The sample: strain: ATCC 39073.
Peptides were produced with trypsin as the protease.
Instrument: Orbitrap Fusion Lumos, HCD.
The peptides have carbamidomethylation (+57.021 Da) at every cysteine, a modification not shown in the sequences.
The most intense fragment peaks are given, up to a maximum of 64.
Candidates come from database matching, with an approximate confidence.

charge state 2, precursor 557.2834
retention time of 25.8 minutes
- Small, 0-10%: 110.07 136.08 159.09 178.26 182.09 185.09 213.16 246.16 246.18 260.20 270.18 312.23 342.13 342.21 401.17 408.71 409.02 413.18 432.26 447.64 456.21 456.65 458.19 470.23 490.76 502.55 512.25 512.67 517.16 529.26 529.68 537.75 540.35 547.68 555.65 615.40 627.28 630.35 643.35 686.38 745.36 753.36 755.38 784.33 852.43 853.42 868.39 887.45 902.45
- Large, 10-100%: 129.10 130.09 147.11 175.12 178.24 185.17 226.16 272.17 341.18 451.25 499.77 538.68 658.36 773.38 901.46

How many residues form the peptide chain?
It contains 9 residues.

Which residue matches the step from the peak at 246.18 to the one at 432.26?
The spacing comes out at 186.08. That corresponds to tryptophan (W), residue mass 186.08.

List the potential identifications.
DPKDPEWVK
Confidence in the match: 99%
Not ruled out: none close

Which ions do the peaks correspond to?
129.10 -> y1-H2O | 130.09 -> y1-NH3 | 147.11 -> y1 | 159.09 -> W immonium | 185.09 -> a2 | 226.16 -> int. PK | 246.18 -> y2 | 341.18 -> b3 | 342.13 -> int. DPE | 413.18 -> int. PEW | 432.26 -> y3 | 451.25 -> y7++ | 456.21 -> b4 | 470.23 -> int. KDPE | 490.76 -> y8-H2O++ | 499.77 -> y8++ | 512.25 -> int. PEWV | 658.36 -> y5 | 753.36 -> int. PKDPEW | 755.38 -> y6-H2O | 773.38 -> y6 | 868.39 -> b7

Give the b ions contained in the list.
b3, b4 and b7.

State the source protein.
Malate dehydrogenase (Oxaloacetate decarboxylating) (Moth_0401, Q2RLF4), residues 389 to 397; it is shared, with other genes numbering 3.

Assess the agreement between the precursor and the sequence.
Taking 557.2824 as the calculated m/z, the error equals +1.8 ppm.

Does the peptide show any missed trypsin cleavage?
The missed-cleavage count is 1, with no cut after K3.